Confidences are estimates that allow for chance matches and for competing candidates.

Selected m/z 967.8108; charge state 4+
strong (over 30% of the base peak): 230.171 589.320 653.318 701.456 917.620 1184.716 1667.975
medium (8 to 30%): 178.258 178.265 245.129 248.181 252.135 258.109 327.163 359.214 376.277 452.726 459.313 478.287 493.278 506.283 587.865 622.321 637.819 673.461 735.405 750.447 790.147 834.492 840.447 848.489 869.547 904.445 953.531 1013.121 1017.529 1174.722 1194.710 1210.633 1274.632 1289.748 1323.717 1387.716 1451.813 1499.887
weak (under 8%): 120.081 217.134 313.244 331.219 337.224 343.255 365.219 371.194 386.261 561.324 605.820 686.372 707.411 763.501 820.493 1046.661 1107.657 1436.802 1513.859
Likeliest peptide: (tmt)-EFM(ox)PPGLQELIPFVK(tmt)PAPIDQEPSK(tmt)K(tmt)
P(correct): 0.99
Modified residues: a TMT 6/10/11-plex tag on the N-terminus, oxidation on M3, a TMT 6/10/11-plex tag on K15, a TMT 6/10/11-plex tag on K25 and a TMT 6/10/11-plex tag on K26
Precursor error: +2.8 ppm
Matched intensity: 80%
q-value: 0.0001
Organism: Cricetulus griseus
Stretches of unproven order: P4-G6, Q8-E9, P12-V14, P16-A17, P18-I19, P23-K25
Peak labels: Imm-F at 120.081; int(PF-CO) at 217.134; cleaved tag at 230.171; int(PF) at 245.129; int(PPG) at 252.135; int(QE) at 258.109; a1 at 331.219; b1 at 359.214; int(PPGL) at 365.219; int(LQE) at 371.194; y1 at 376.277; y4^2 at 459.313; a2 at 478.287; int(PPGLQ) at 493.278; b2 at 506.283; y6^2 at 587.865; b3-CH4SO at 589.320; int(PPGLQE) at 622.321; b3 at 653.318; b4-CH4SO at 686.372; int(PFVK(tmt)) at 701.456; y9^2 at 750.447; y15^3 at 790.147; y11^2 at 834.492; b6-CH4SO at 840.447; int(PFVK(tmt)PA) at 869.547; b6 at 904.445; y4 at 917.620; b7-CH4SO at 953.531; y12^2 at 1013.121; b7 at 1017.529; y5 at 1046.661; y6 at 1174.722; y15^2 at 1184.716; b9-CH4SO at 1210.633; b9 at 1274.632; y7 at 1289.748; b10-CH4SO at 1323.717; b10 at 1387.716; b11-CH4SO at 1436.802; y9 at 1499.887; y11 at 1667.975

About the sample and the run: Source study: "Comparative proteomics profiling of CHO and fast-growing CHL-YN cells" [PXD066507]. The analysed material came from Cricetulus griseus. Conditions of this sample: tmt channels: CHO-K1-IgG cells, CHL-YN-IgG cells, lung tissue (triplicates); fraction: 24. The proteins underwent trypsin digestion. MS/MS on Orbitrap Fusion Lumos, fragmentation by HCD.